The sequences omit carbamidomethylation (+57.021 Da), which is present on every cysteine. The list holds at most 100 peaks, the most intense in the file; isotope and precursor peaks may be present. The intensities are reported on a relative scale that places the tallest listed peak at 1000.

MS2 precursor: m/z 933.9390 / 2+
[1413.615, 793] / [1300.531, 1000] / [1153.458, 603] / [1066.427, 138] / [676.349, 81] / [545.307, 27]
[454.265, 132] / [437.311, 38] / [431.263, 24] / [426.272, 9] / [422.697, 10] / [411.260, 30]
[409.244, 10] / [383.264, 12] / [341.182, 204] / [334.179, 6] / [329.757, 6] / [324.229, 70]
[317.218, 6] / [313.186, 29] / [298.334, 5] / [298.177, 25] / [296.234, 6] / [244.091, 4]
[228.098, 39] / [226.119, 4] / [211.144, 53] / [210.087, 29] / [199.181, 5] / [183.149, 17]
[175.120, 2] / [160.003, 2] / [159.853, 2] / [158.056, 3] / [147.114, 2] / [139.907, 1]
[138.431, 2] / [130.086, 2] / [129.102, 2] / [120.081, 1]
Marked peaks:
ion	m/z
Imm-F	120.081
y1-H2O+	129.102
y1-NH3+	130.086
y1+	147.114
int PL-CO	183.149
b2-H2O+	210.087
int PL	211.144
b2+	228.098
a3+	313.186
y3+	317.218
int PLI	324.229
b3+	341.182
a4+	426.272
y4+	431.263
int PLII	437.311
b4+	454.265
y5+	545.307
y6+	676.349
y9+	1066.427
y10+	1153.458
y11+	1300.531
y12+	1413.615
Best hit: (carb)-SPLIIFSDCDMNNAVK, moderate, 80%
Precursor neutral mass: 1865.863 Da

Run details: Species of origin: Homo sapiens. Recorded for this sample: clinical group: ovarian cancer metastasis; extract: ECM enrichment, urea solubilization, trypsin digest. The peptides come from proteins digested with trypsin. Instrument used: Q Exactive.